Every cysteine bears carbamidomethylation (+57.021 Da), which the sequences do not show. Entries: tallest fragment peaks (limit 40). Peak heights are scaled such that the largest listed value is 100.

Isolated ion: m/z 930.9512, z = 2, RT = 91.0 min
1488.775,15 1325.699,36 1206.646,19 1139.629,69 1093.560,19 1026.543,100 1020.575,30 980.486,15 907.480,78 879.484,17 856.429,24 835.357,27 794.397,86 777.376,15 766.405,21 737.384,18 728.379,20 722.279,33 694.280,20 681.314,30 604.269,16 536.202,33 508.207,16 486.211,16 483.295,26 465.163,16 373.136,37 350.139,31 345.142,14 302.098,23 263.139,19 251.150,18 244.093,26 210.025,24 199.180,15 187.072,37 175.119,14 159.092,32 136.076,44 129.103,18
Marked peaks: y9 1026.543, y10 1139.629, Y immonium 136.076, b2 187.072, b4 373.136, y11 1325.699, b5 536.202, b6 722.279, W immonium 159.092, b7 835.357, y4 483.295, b3 244.093, y7 856.429, int. DGE 302.098, a6 694.280, y6 728.379, int. HL 251.150, int. DGEY 465.163, a5 508.207, y12 1488.775, a4 345.142
Likeliest peptide: ADGEYWLGLQNMHLLT [very high, 99%]
PTMs: none; Precursor mass error: +0.1 ppm; Bonds covered: 9 of 15; Organism: Homo sapiens; Neutral mass: 1859.888 Da; Order not fixed by the main ion series: A1-D2, G8-L9, N11-M12, H13-T16

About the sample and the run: The sample material stems from Homo sapiens. Sample conditions: material: lung tissue; clinical group: adjacent non-malignant lung tissue; method: nanoLC-MS/MS, Q Exactive Plus, data-dependent, label-free. MS2 fragmentation method: HCD.